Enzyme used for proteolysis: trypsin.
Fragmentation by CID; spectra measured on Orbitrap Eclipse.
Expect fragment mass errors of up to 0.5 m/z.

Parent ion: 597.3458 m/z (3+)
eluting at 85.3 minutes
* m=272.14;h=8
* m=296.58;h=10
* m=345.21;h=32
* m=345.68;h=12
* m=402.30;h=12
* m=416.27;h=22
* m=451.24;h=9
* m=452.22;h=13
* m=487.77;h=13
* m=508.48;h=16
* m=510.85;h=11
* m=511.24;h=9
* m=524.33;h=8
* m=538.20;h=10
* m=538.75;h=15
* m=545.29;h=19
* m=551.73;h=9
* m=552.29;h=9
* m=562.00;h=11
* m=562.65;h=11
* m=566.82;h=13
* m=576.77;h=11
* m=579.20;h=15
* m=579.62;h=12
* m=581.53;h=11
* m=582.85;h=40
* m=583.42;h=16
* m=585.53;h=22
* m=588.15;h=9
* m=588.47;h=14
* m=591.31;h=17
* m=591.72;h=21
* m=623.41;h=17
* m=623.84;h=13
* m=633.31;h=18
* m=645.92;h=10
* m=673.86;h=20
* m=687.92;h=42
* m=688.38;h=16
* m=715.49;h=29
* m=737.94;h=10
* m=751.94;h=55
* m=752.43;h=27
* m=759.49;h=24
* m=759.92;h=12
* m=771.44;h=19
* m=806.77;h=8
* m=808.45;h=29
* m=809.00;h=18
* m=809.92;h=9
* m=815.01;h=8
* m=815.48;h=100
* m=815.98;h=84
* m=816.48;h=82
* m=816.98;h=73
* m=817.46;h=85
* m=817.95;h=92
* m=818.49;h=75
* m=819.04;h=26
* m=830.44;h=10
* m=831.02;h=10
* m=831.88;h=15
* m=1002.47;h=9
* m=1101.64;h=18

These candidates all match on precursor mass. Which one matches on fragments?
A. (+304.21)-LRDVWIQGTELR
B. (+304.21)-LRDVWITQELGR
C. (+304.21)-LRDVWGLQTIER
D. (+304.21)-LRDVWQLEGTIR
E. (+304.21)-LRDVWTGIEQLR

Result: E, (+304.21)-LRDVWTGIEQLR.

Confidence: 99%
Fragment assignments: 345.21 b3++, 416.27 y3, 487.77 b5++, 545.29 y4, 566.82 b7++, 623.41 b8++, 687.92 b9++, 715.49 y6, 751.94 b10++, 771.44 b4-NH3, 808.45 b11++, 1002.47 y8, 1101.64 y9